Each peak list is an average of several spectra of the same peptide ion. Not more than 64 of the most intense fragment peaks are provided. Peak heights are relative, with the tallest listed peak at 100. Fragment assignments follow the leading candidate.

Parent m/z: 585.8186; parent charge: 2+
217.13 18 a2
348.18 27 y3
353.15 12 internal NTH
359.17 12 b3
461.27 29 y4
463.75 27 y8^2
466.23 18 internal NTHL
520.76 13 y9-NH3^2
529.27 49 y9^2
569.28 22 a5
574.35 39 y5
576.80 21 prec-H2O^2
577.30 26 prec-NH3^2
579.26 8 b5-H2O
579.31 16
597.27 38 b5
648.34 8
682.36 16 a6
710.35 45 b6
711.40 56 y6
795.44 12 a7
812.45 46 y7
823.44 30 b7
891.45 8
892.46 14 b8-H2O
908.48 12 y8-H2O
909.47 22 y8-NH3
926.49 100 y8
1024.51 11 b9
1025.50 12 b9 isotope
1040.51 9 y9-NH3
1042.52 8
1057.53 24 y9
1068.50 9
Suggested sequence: LMNTHLLSNK (confidence 0.99)
PTMs: none | Formula: C50H87N15O15S | Monoisotopic mass: 1169.6227 Da | Explained intensity: 94% | Cleavages seen: 8 of 9 | Order taken from the database: S8-N9

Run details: This sample is of Zea mays origin. Fragmentation used: CID.